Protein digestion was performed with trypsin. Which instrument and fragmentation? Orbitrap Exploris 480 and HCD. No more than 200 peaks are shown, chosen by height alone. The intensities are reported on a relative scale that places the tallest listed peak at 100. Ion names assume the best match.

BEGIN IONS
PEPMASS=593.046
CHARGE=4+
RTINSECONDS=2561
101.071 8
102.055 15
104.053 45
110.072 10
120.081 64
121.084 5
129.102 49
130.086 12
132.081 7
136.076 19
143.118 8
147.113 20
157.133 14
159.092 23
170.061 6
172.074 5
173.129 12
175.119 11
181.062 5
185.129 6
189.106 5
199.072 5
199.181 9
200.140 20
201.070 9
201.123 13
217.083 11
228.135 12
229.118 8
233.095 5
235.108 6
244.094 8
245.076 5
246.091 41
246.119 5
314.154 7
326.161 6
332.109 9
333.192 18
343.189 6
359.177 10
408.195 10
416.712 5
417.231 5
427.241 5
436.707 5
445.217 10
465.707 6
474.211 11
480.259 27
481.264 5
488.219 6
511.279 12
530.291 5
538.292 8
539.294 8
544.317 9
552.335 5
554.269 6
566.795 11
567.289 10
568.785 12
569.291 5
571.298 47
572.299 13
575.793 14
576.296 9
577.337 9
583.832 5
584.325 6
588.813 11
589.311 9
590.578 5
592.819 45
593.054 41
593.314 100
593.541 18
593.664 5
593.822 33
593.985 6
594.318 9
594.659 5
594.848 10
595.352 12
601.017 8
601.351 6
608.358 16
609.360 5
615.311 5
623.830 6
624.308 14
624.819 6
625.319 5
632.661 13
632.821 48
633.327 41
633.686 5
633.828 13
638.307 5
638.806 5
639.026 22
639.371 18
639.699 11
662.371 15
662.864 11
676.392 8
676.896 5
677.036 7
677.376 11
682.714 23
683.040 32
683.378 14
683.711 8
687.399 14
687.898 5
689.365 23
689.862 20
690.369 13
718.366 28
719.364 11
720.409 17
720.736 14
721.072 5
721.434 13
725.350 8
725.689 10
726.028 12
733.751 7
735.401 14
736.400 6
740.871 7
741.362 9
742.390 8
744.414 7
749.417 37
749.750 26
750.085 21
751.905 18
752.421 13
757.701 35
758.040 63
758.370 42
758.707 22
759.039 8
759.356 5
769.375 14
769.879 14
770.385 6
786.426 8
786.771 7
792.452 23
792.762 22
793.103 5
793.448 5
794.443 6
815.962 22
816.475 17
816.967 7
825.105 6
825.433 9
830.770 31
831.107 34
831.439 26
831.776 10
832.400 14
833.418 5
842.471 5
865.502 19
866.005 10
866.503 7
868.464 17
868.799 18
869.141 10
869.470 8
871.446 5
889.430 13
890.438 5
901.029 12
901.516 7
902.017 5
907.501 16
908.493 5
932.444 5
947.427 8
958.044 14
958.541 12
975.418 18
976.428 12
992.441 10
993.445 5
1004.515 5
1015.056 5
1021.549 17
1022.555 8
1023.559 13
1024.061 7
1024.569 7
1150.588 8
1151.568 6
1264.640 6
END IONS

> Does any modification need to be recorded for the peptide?
No, there is none to report.

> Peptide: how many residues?
19 residues.

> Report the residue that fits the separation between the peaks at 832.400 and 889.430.
Between the peaks lies a gap of 57.030, matching glycine (G), for which the residue mass is 57.021.

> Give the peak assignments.
147.113: y1
333.192: y2
480.259: y3
608.358: y4
721.434: y5
907.501: y7
1021.549: y8
511.279: y8²⁺
1150.588: y9
575.793: y9²⁺
1264.640: y10
632.821: y10²⁺
689.365: y11²⁺
740.871: y12²⁺
769.375: y13²⁺
343.189: b2
571.298: b4
718.366: b5
832.400: b6
416.712: b6²⁺
889.430: b7
445.217: b7²⁺
992.441: b8
129.102: y1-H2O
130.086: y1-NH3
1004.515: y8-NH3
566.795: y9-H2O²⁺
567.289: y9-NH3²⁺
624.308: y10-NH3²⁺
326.161: b2-NH3
554.269: b4-NH3
408.195: b6-NH3²⁺
436.707: b7-NH3²⁺
975.418: b8-NH3
488.219: b8-NH3²⁺
690.369: a5
102.055: E immonium
120.081: F immonium
159.092: W immonium
121.084: F immonium 13C
481.264: y3 13C
572.299: b4 13C
576.296: y9²⁺ 13C
609.360: y4 13C
633.327: y10²⁺ 13C
633.828: y10²⁺ 13C2
689.862: y11²⁺ 13C
719.364: b5 13C
769.879: y13²⁺ 13C
770.385: y13²⁺ 13C2
890.438: b7 13C
976.428: b8-NH3 13C
993.445: b8 13C
1022.555: y8 13C

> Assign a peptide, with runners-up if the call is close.
- WRLDFNGCLNENDALKFWK (confidence 99%)

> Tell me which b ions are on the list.
b2, b4, b5, b6, b7 and b8.

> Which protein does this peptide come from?
Enolase C-terminal domain-containing protein (Amuc_1816, B2UN23), residues 145 to 163.

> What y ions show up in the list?
y1, y2, y3, y4, y5, y7, y8, y9, y10, y11, y12 and y13.